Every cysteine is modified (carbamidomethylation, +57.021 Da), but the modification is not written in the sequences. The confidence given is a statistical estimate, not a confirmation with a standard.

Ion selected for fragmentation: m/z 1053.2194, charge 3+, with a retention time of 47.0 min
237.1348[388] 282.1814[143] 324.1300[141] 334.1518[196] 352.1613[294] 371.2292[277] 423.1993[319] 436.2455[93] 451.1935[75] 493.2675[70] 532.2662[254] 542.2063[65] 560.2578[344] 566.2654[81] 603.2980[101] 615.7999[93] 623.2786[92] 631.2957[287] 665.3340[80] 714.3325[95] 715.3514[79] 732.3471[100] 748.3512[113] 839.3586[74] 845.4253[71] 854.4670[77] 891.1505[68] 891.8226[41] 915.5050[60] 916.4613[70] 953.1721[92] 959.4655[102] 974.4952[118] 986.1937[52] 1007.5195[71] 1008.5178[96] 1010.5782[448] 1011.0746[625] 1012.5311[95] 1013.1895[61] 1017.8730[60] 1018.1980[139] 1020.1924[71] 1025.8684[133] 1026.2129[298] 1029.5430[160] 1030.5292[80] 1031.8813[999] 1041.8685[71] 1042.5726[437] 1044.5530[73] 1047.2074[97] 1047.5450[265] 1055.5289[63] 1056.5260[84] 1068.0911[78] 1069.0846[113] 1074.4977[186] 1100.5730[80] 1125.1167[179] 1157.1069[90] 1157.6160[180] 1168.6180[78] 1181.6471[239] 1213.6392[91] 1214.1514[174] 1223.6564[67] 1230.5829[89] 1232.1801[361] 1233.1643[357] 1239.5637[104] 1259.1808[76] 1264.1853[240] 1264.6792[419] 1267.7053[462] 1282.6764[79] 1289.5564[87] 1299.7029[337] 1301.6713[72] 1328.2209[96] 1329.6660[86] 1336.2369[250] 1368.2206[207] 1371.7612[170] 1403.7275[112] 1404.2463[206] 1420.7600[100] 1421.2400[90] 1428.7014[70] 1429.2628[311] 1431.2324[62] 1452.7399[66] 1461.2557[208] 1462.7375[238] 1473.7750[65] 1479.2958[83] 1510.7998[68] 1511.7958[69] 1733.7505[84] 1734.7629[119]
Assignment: HVDAHATLNDGVVVQVM[+15.9949]GLLSNNNQALRR, 99%
Formula: C132H221N45O43S
Theoretical neutral mass: 3156.6211 Da
Precursor error: +4.8 ppm
Matched intensity: 64%
Bonds covered: 16 of 28
From protein: Ras GTPase-activating protein-binding protein 1 (G3BP1, Q13283)
Protein positions: 79-107
Neutral mass: 3156.636 Da
Order taken from the database: Q15-S21, N23-R29
Peak assignments: {"237.1348": "b2", "324.1300": "int(DAH)", "334.1518": "b3-H2O", "352.1613": "b3", "371.2292": "int(GLLS)", "423.1993": "b4", "436.2455": "y7(2+)", "493.2675": "y8(2+)", "532.2662": "a5", "560.2578": "b5", "566.2654": "b11(2+)", "603.2980": "a6", "615.7999": "b12(2+)", "631.2957": "b6", "665.3340": "b13(2+)", "714.3325": "b7-H2O", "732.3471": "b7", "845.4253": "b8", "854.4670": "y7-NH3", "959.4655": "b9", "1010.5782": "y19-CH4SO(2+)", "1011.0746": "y19-CH4SO(2+) M+1", "1031.8813": "precursor-CH4SO(3+)", "1042.5726": "y19(2+)", "1047.2074": "precursor-H2O(3+)", "1047.5450": "precursor-NH3(3+)", "1055.5289": "y9-NH3", "1074.4977": "b10", "1125.1167": "y21-CH4SO(2+)", "1157.1069": "y21(2+)", "1157.6160": "y21(2+) M+1", "1168.6180": "y10-NH3", "1181.6471": "y22-CH4SO(2+)", "1213.6392": "y22(2+)", "1214.1514": "y22(2+) M+1", "1230.5829": "b12", "1232.1801": "y23-CH4SO(2+)", "1264.1853": "y23(2+)", "1264.6792": "y23(2+) M+1", "1299.7029": "y24(2+)", "1329.6660": "b13", "1368.2206": "y25(2+)", "1403.7275": "y26(2+)", "1428.7014": "b14", "1429.2628": "y27-CH4SO(2+)", "1452.7399": "y27-NH3(2+)", "1461.2557": "y27(2+)", "1510.7998": "y28(2+)"}

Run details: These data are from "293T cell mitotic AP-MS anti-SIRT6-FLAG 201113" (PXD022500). This sample is of Homo sapiens origin. Experimental condition: strain: HEK293T; material: cells; treatment: paclitaxel (mitotic arrest); time: mitosis; medium: DMEM with 10% fetal bovine serum; extract: anti-FLAG immunoprecipitation, in-gel digest. Proteins were proteolysed with trypsin. The instrument was Q Exactive HF, and the fragmentation method was HCD.